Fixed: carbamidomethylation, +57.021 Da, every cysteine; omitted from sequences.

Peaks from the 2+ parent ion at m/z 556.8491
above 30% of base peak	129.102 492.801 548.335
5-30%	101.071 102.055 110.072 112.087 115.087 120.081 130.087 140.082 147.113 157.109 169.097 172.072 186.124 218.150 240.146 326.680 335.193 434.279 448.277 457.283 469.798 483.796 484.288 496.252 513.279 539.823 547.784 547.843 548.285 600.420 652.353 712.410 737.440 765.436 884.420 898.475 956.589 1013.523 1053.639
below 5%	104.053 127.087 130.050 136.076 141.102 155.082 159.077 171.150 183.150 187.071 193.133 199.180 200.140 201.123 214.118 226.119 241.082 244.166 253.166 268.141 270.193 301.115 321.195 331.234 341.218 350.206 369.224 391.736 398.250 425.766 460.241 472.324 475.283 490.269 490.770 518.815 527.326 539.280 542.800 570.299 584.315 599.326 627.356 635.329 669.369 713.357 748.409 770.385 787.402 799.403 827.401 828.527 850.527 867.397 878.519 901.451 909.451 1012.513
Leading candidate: RQLDRIIAK 99%
Mods: none
Molecular formula: C48H89N17O13
Calculated mass: 1111.6826 Da
Explained intensity: 46%
From protein: ATP-dependent RNA helicase DHX15 (Dhx15, O35286)
Position in protein: 778-786
Taxon: Mus musculus
Neutral mass: 1111.684 Da
Order not shown by the fragments: none
Assigned peaks: 101.071: immonium Q; 112.087: immonium R-NH3; 129.102: y1-H2O; 130.087: y1-NH3; 147.113: y1; 200.140: y2-H2O; 201.123: y2-NH3; 218.150: y2; 268.141: b2-NH3; 326.680: b5-NH3^2; 331.234: y3; 335.193: b5^2; 391.736: b6^2; 398.250: b3; 448.277: b7^2; 475.283: b8-NH3^2; 483.796: b8^2; 496.252: b4-NH3; 513.279: b4; 547.843: precursor-H2O^2; 548.335: precursor-NH3^2; 600.420: y5; 652.353: b5-NH3; 765.436: b6-NH3; 828.527: y7; 878.519: b7-NH3; 956.589: y8

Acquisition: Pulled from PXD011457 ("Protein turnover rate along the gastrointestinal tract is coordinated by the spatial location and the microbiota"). This sample is of Mus musculus origin. Epithelial cells were lysed in boiling SDS buffer, digested with LysC by FASP and fractionated by SAX into pH fractions. Mucus samples were prepared by FASP with guanidinium chloride. Analysis was by nanoLC-MS/MS on a Q Exactive. Experimental condition: fraction: SAX fraction pH 11. Tandem mass spectra were obtained by HCD.